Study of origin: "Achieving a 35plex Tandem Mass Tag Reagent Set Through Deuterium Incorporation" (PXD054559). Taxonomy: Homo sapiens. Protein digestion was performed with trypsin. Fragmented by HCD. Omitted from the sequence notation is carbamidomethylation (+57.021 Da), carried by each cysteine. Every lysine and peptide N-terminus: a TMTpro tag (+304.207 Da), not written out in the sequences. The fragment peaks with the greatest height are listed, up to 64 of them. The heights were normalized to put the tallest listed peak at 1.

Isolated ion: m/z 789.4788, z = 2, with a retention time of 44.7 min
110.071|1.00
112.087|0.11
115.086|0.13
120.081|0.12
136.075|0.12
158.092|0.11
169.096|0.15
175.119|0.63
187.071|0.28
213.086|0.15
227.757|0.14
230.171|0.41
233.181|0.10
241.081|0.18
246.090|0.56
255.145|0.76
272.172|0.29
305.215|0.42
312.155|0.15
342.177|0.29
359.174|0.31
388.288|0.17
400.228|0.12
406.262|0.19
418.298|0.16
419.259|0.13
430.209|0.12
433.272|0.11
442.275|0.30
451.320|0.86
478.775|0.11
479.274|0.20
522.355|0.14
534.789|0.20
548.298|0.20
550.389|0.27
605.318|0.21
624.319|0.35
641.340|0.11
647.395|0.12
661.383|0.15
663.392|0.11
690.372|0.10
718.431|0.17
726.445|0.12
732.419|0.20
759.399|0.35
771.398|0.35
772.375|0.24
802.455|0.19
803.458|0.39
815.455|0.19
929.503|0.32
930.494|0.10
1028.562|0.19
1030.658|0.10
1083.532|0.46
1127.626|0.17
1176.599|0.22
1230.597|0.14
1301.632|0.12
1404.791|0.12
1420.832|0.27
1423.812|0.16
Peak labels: y1 +K at 451.320 | y2 +V at 550.389 | y7 at 1030.658 | b1 +N at 419.259 | b2 +E at 548.298 | b3 +G at 605.318 | b5 +PL at 815.455 | b6 +N at 929.503 | b7 +V at 1028.562 | b8 +V at 1127.626 | tag ion at 305.215
Possible sequences:
1. NEGPLNVVK (very strong, 99%)
Elemental formula: C58[13C]14H122N14[15N]4O20 | Monoisotopic mass: 1576.9434 Da | Matched intensity: 20% | Bonds covered: 7 of 8 | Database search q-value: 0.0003 | Species: Homo sapiens | Stretches of unproven order: P4-L5